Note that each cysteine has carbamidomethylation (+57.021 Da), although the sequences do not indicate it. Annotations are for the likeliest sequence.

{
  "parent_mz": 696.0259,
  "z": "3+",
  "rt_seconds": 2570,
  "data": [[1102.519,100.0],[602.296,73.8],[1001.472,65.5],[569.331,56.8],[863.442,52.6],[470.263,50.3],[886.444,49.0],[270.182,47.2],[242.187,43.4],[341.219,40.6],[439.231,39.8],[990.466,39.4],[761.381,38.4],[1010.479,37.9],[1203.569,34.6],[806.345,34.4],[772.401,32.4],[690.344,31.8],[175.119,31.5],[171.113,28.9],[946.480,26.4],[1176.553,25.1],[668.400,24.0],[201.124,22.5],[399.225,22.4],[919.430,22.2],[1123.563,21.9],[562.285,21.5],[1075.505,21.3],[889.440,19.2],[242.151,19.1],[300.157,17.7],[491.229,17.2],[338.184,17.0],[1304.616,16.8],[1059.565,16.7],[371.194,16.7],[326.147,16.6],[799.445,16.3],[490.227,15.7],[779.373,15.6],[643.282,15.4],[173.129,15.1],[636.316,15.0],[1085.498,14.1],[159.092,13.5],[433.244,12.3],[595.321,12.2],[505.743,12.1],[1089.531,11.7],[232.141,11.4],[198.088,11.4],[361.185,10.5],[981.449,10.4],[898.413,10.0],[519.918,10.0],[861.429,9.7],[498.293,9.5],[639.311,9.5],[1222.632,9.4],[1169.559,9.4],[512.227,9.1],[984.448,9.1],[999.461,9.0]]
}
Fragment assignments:
m/z 175.12: y1
m/z 338.18: y2
m/z 439.23: y3
m/z 602.30: y4
m/z 772.40: y5
m/z 886.44: y6
m/z 1001.47: y7
m/z 1102.52: y8
m/z 1203.57: y9
m/z 1304.62: y10
m/z 171.11: b2
m/z 341.22: b3
m/z 470.26: b4
m/z 569.33: b5
m/z 668.40: b6
m/z 984.45: y7-NH3
m/z 1085.50: y8-NH3
m/z 433.24: b8-H2O++
m/z 690.34: prec-NH3+++
m/z 242.15: AK(+42.01) internal
m/z 300.16: K(+42.01)E internal
m/z 371.19: AK(+42.01)E internal
m/z 399.23: K(+42.01)EV internal
m/z 498.29: K(+42.01)EVV internal
Candidates, best first:
* VAK(+42.01)EVVNTTTDNK(+42.01)YTYR	highly likely, 90%
Mods: acetylation on K3 and acetylation on K13 | Elemental formula: C91H144N24O32 | Calculated mass: 2085.0378 Da | Cleavages seen: 15 of 16 | Source protein: Periodic tryptophan protein 2 (PWP2, P25635) | Residues: 831-847 | Precursor neutral mass: 2085.056 Da

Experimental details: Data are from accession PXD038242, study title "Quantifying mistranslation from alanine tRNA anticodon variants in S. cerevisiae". Species of origin: Saccharomyces cerevisiae. Conditions of this sample: material: cells; medium: medium lacking leucine and uracil. Protein cleavage by trypsin. Spectra were recorded on Orbitrap Eclipse using HCD fragmentation.